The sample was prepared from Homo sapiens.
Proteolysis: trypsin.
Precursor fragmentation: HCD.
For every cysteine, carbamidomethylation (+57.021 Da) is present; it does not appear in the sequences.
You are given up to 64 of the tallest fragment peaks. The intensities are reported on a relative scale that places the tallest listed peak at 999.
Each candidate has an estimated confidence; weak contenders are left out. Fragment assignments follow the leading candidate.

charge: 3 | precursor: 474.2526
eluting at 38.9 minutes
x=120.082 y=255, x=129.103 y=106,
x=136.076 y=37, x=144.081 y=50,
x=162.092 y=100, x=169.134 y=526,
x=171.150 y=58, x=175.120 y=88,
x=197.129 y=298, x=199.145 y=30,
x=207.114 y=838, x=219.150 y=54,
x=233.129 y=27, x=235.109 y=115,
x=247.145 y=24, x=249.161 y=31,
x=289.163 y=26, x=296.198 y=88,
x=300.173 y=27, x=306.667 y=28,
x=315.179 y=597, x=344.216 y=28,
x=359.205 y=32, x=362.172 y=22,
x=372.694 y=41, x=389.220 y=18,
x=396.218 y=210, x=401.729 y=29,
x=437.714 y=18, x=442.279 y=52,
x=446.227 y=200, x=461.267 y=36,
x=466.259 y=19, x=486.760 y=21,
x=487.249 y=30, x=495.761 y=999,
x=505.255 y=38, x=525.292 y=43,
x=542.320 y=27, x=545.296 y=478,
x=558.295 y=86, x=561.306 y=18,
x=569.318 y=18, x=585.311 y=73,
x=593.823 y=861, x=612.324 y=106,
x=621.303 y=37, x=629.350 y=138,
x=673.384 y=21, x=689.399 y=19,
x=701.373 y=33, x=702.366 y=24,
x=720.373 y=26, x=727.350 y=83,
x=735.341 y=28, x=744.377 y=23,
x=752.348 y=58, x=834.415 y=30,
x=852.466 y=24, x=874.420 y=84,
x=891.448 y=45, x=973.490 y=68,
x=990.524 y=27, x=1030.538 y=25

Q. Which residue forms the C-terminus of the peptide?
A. Arginine, i.e. R.

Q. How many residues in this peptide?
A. The peptide is 12 residues long.

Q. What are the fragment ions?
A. 175.120 y1, 289.163 y2, 542.320 y4, 629.350 y5, 315.179 y5²⁺, 744.377 y6, 372.694 y6²⁺, 891.448 y7, 446.227 y7²⁺, 990.524 y8, 495.761 y8²⁺, 545.296 y9²⁺, 593.823 y10²⁺, 396.218 y10³⁺, 235.109 b2, 525.292 y4-NH3, 612.324 y5-NH3, 306.667 y5-NH3²⁺, 727.350 y6-NH3, 874.420 y7-NH3, 437.714 y7-NH3²⁺, 973.490 y8-NH3, 486.760 y8-H2O²⁺, 487.249 y8-NH3²⁺, 585.311 y10-NH3²⁺, 207.114 a2, 169.134 PV-CO internal, 171.150 VV-CO internal, 197.129 PV internal, 199.145 VV internal, 219.150 VF-CO internal, 247.145 VF internal, 296.198 PVV internal, 362.172 VFD internal, 558.295 PVVFD internal, 120.082 immonium F

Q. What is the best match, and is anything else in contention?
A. {"SFPVVFDSPRNR": "99%"}